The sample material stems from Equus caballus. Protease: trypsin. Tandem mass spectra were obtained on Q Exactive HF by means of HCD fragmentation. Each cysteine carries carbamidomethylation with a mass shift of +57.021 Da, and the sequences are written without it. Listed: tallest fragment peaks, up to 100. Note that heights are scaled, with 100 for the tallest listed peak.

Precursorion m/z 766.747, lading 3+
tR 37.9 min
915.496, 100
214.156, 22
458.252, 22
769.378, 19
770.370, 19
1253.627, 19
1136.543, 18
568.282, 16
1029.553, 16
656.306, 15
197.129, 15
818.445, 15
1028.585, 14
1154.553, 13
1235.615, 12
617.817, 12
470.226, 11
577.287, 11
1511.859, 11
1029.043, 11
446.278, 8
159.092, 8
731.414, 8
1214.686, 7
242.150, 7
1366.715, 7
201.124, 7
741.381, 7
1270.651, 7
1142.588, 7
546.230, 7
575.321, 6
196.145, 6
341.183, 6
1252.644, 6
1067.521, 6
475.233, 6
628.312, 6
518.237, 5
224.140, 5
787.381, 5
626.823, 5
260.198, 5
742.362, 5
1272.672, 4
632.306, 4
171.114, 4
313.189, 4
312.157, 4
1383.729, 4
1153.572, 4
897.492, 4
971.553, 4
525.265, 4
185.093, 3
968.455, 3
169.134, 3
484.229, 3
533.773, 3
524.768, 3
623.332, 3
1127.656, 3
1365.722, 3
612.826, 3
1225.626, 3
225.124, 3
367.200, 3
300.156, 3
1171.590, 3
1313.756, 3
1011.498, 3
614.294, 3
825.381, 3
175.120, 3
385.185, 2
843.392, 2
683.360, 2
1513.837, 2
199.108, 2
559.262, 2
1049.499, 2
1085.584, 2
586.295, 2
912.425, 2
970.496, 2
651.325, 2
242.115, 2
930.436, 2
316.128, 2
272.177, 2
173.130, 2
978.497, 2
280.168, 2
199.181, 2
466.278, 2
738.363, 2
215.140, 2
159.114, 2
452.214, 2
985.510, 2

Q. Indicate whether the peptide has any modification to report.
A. Modifications to report: none.

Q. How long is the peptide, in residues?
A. Residue count: 21.

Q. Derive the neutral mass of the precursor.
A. The calculation (m/z − 1.00728) × 3 returns 2297.219 Da.

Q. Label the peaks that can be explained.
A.
260.198	y2 +IK
446.278	y3 +W
575.321	y4 +E
731.414	y6 +GV
818.445	y7 +S
915.496	y8 +P
458.252	y8²⁺
1028.585	y9 +I
1127.656	y10 +V
1214.686	y11 +S
1313.756	y12 +V
1511.859	y14 +PT
1029.043	y19²⁺
1085.584	y20²⁺ +L
242.150	b2 +QL
787.381	b7
1171.590	b11
586.295	b11²⁺
1270.651	b12 +V
1383.729	b13 +I
897.492	y8-H2O
224.140	b2-H2O
225.124	b2-NH3
312.157	b3-NH3
632.306	b6-H2O
385.185	b7-H2O²⁺
968.455	b9-NH3
1067.521	b10-NH3
533.773	b10-H2O²⁺
1153.572	b11-H2O
1154.553	b11-NH3
577.287	b11-H2O²⁺
1252.644	b12-H2O
1253.627	b12-NH3
626.823	b12-H2O²⁺
1365.722	b13-H2O
1366.715	b13-NH3
683.360	b13-H2O²⁺
1011.498	b19-NH3²⁺
214.156	a2
171.114	int. PT-CO
173.130	int. LS-CO
185.093	int. PS
199.108	int. PT
201.124	int. LS
242.115	int. PSG
316.128	int. EW
341.183	int. PSGV
470.226	int. PSGVE
656.306	int. PSGVEW
159.092	imm(W)
1029.553	y19²⁺ M+1

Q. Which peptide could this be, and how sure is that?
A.
#1 QLSSSFHPTVSVIPSGVEWIK, 0.99